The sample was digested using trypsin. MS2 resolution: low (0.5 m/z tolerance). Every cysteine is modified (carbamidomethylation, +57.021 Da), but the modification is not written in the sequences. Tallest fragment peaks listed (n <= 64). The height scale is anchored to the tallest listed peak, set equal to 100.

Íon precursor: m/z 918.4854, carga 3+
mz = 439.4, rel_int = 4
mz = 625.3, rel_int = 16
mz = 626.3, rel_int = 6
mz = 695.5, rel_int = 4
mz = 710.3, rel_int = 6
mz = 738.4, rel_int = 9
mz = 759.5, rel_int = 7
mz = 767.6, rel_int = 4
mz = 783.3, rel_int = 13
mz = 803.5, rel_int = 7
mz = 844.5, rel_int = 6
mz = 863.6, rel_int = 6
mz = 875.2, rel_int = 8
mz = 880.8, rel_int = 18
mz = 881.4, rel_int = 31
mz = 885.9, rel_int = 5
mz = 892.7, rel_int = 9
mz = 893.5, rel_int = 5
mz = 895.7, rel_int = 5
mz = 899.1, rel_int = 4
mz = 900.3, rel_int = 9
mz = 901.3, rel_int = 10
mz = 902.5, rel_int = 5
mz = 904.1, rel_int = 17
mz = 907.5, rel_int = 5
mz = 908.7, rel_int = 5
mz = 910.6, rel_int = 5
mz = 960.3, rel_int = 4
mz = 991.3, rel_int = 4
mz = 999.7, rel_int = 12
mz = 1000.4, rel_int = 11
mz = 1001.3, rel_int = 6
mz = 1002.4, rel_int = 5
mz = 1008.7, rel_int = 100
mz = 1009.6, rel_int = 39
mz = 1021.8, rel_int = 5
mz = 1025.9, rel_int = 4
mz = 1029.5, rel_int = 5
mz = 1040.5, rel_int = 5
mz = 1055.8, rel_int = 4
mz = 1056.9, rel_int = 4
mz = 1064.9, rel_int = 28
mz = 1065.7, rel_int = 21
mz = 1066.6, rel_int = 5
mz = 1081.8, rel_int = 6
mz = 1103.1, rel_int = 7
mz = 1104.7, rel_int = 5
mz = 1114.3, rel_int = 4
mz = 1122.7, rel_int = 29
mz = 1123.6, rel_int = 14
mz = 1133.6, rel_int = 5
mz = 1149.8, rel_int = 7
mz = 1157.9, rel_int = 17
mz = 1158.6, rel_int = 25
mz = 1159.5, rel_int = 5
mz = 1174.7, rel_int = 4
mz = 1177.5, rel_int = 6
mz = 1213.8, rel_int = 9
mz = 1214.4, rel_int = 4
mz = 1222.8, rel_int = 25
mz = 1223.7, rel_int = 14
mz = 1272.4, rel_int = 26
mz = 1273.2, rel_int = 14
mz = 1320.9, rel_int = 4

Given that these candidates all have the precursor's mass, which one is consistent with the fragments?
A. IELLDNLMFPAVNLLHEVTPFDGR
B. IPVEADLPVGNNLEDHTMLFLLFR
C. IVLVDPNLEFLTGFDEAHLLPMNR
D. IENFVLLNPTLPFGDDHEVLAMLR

Answer: B
Count of matched b and y ions: 2 for A, 20 for B, 4 for C and 2 for D.

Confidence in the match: 99%
Ions assigned: b4 at 439.4 | b6 at 625.3 | b6 isotope at 626.3 | y5 at 695.5 | b7 at 738.4 | y15 2+ at 910.6 | y16 2+ at 960.3 | y17-H2O 2+ at 999.7 | y17 2+ at 1008.7 | y8 at 1040.5 | y18 2+ at 1064.9 | y19 2+ at 1122.7 | y20 2+ at 1157.9 | y9 at 1177.5 | y21-H2O 2+ at 1213.8 | y21 2+ at 1222.8 | y22 2+ at 1272.4 | y23 2+ at 1320.9